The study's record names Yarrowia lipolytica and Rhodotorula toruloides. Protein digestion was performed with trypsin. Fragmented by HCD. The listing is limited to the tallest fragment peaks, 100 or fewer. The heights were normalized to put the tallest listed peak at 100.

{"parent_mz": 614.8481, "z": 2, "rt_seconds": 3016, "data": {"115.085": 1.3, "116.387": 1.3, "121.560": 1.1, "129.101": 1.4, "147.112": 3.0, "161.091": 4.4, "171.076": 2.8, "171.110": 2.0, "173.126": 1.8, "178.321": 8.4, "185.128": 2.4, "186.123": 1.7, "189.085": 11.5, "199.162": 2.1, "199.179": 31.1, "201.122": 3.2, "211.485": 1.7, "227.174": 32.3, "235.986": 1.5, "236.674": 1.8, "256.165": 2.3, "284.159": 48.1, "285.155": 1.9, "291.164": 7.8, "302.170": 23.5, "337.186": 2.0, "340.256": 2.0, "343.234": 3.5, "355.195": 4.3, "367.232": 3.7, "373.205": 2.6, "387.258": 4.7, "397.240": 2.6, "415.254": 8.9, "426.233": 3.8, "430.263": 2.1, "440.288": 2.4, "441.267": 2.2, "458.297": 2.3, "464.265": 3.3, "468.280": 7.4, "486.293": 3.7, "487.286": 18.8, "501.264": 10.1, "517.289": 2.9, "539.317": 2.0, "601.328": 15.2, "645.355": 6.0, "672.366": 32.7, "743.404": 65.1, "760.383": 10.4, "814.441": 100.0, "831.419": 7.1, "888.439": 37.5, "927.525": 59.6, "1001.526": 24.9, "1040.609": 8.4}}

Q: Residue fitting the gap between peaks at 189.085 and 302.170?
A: Spacing 113.085 -> leucine or isoleucine (L/I), residue mass 113.084.

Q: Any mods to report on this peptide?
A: No, none.

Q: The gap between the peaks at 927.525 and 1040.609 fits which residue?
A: Taking the difference yields 113.084, in agreement with leucine or isoleucine (L/I), residue mass 113.084.

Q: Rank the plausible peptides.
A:
* TSILAAANPVGSK (0.99)

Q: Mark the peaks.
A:
- 129.101: y1-18
- 147.112: y1
- 161.091: a2
- 171.076: b2-18
- 173.126: internal SI-28
- 185.128: internal LA
- 189.085: b2
- 201.122: internal SI
- 256.165: internal LAA
- 284.159: b3-18
- 291.164: y3
- 302.170: b3
- 373.205: y4-17
- 387.258: a4
- 397.240: b4-18
- 415.254: b4
- 458.297: a5
- 464.265: y10^2
- 468.280: b5-18
- 486.293: b5
- 487.286: y5
- 539.317: b6-18
- 601.328: y6
- 672.366: y7
- 743.404: y8
- 814.441: y9
- 927.525: y10
- 1040.609: y11
Likely co-fragmented peptide: LLIGADGASSPVK, 2+, precursor 614.35. Ions: b2 227.174, b3 340.256, y3 343.234, y4 430.263, y7 645.355, y8 760.383, y9 831.419, y10 888.439, y11 1001.526